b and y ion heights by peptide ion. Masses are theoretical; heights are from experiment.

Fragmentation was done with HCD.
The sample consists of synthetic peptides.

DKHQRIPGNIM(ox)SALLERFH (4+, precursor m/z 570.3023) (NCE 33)
    156.077; I=1000 = y1
    230.127; I=30 = y3++
    244.129; I=90 = b2
    294.648; I=20 = y4++
    303.145; I=40 = y2
    333.178; I=50 = b5++
    351.190; I=110 = y5++
    387.216; I=10 = b10+++
    389.720; I=90 = b6++
    407.732; I=90 = y6++
    436.228; I=80 = b11+++
    438.246; I=40 = b7++
    443.251; I=30 = y7++
    459.246; I=160 = y3
    465.238; I=80 = b12+++
    466.757; I=20 = b8++
    486.767; I=40 = y8++
    523.778; I=280 = b9++
    560.284; I=40 = y9++
    580.320; I=280 = b10++
    588.289; I=350 = y4
    633.340; I=50 = y16+++
    653.838; I=120 = b11++
    659.355; I=70 = b17+++
    665.348; I=70 = b5
    679.027; I=150 = y17+++
    697.354; I=140 = b12++
    701.373; I=470 = y5
    708.377; I=20 = b18+++
    732.872; I=130 = b13++
    750.885; I=50 = y13++
    778.432; I=40 = b6
    789.414; I=50 = b14++
    814.457; I=250 = y6
    885.494; I=40 = y7
    972.526; I=80 = y8

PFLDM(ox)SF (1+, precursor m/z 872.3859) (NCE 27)
    166.086; I=470 = y1
    245.128; I=690 = b2
    358.213; I=330 = b3
    400.154; I=590 = y3
    473.239; I=1000 = b4
    515.181; I=510 = y4
    620.275; I=580 = b5
    628.265; I=760 = y5
    707.307; I=940 = b6

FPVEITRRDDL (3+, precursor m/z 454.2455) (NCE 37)
    132.102; I=50 = y1
    245.128; I=30 = b2
    388.206; I=100 = y6++
    444.749; I=250 = y7++
    509.270; I=440 = y8++
    518.257; I=40 = y4
    558.804; I=1000 = y9++
    586.324; I=10 = b5
    607.330; I=650 = y10++
    775.406; I=10 = y6